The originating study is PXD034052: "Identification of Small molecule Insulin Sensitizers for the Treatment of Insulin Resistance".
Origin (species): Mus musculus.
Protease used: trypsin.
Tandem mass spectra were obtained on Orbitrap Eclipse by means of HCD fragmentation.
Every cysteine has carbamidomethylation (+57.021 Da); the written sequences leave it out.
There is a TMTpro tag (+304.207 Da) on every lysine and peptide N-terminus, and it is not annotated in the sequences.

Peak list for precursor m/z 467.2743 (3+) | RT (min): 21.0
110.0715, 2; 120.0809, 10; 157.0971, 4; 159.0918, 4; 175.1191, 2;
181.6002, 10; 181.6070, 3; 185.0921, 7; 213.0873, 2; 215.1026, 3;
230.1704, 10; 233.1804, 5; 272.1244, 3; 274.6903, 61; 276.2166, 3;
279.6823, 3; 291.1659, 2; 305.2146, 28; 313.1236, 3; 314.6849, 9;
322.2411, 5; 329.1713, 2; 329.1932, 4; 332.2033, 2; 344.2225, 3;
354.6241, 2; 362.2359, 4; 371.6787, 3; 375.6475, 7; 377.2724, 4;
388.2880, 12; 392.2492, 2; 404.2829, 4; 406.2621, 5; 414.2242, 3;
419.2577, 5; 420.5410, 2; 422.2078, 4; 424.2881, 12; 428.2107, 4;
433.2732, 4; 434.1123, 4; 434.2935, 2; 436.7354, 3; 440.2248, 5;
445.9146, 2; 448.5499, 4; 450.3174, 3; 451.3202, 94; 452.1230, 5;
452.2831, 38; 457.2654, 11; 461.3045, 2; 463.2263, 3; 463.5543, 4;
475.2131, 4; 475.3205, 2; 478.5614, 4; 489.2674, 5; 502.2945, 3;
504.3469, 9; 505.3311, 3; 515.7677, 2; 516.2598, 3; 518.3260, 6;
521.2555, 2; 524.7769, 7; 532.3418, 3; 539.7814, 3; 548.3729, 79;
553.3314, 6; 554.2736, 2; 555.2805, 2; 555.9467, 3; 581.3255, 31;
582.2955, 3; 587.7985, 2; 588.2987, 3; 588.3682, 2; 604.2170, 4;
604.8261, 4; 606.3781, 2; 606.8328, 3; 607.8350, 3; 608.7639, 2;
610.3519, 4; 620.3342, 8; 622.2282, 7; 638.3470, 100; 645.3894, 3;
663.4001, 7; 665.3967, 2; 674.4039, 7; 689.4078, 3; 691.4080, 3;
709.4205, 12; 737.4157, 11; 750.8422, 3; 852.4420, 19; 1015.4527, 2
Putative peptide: FEGVDPK (very strong, 98%)
Mods: only the fixed ones | Error: +0.5 ppm | Measured neutral mass: 1398.801 Da | Specificity: one end was not made by the enzyme
Ions assigned:
  451.3202 y1
  548.3729 y2
  274.6903 y2^2
  663.4001 y3
  332.2033 y3^2
  452.2831 b1
  581.3255 b2
  638.3470 b3
  737.4157 b4
  852.4420 b5
  434.2935 y1-NH3
  645.3894 y3-H2O
  620.3342 b3-H2O
  424.2881 a1
  553.3314 a2
  610.3519 a3
  709.4205 a4
  157.0971 int. GV
  185.0921 int. DP-CO
  213.0873 int. DP
  215.1026 int. VD
  272.1244 int. GVD
  120.0809 imm(F)
  305.2146 cleaved tag